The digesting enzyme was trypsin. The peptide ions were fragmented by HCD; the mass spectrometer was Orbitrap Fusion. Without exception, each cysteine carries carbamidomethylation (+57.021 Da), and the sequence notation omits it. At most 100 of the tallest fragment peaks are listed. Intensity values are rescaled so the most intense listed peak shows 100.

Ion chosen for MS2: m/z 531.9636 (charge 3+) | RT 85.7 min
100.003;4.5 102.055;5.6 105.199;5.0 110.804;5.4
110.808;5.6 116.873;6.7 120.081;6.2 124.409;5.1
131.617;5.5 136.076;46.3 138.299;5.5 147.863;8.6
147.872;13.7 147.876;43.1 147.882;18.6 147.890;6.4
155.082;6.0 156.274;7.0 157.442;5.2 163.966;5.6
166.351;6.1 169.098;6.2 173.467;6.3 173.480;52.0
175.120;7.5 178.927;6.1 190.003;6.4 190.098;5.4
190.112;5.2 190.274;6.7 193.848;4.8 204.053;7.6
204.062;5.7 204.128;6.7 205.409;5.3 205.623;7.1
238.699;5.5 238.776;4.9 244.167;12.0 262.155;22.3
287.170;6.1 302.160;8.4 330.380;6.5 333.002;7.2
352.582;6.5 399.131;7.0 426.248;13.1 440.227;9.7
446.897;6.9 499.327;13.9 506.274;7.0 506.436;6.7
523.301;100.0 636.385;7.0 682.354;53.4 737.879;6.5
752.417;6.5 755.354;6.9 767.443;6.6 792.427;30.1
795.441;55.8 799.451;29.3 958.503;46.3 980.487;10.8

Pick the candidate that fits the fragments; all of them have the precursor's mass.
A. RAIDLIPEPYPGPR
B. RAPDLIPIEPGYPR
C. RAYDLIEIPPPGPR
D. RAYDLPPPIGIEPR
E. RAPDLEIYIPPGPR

Option E, RAPDLEIYIPPGPR.

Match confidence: 99%
Labelled peaks:
102.06	imm. E
136.08	imm. Y
155.08	int PG
169.10	int AP
175.12	y1
262.16	y5 2+
426.25	y4
440.23	b4
506.27	y5-NH3
523.30	y5
636.39	y6
682.35	b6
767.44	a7
795.44	b7
799.45	y7
958.50	b8